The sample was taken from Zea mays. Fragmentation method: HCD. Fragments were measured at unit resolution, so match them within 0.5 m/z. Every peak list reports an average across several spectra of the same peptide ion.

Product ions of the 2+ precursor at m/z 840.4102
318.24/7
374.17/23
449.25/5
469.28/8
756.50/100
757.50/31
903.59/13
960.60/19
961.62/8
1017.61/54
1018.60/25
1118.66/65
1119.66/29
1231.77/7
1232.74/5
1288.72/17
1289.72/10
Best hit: EMMGLTGGFPGGEVGLK
ID confidence: 90%
Mods: none; Monoisotopic mass: 1678.8059 Da; Intensity explained: 97%; Cleavages seen: 7 of 16
Ion assignments:
318.24/7 (unassigned)
374.17/23 (b3-H2O)
449.25/5 (b4)
469.28/8 (unassigned)
756.50/100 (y8)
757.50/31 (y8 isotope)
903.59/13 (y9)
960.60/19 (y10)
961.62/8 (y10 isotope)
1017.61/54 (y11)
1018.60/25 (y11 isotope)
1118.66/65 (y12)
1119.66/29 (y12 isotope)
1231.77/7 (y13)
1232.74/5 (y13 isotope)
1288.72/17 (y14)
1289.72/10 (y14 isotope)